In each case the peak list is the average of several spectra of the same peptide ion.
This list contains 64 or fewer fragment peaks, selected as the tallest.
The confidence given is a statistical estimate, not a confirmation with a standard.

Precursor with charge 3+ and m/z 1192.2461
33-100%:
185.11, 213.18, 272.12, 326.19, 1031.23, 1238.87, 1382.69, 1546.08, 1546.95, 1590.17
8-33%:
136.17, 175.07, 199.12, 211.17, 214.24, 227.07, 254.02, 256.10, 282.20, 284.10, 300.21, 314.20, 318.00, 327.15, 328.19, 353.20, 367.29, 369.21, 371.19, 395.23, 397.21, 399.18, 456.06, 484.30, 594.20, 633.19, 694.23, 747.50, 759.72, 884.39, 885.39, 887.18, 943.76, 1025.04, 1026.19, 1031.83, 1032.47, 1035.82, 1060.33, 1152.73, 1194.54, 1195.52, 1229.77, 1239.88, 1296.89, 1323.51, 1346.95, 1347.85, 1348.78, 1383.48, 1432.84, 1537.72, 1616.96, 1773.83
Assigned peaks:
mz,ion
136.17,immonium Y
175.07,y1
185.11,a2
199.12,b4++
213.18,b2
272.12,y2-NH3
326.19,b3
328.19,y3-H2O
369.21,a4
397.21,b4
484.30,b5
633.19,y5
759.72,y12++
885.39,y7
1031.23,y28+++
1035.82,y18++
1060.33,y29+++
1238.87,y22++
1296.89,y23++
1346.95,y24++
1382.69,y25++
1546.08,y28++
1590.17,y29++
1773.83,y15
Leading candidate: LVLASPETATDGDYAAILGVVGHEYFHN(deam)WTGNR - 90% or LVLASPETATDGDYAAILGVVGHEYFHNWTGN(deam)R - 10%
The fragments leave the site open.
Molecular formula: C161H236N42O51
Calculated monoisotopic mass: 3573.7165 Da
Explained intensity: 52%

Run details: The sample is from Zea mays. Peptides were fragmented with HCD. The fragment scans are low resolution (about ±0.5 m/z).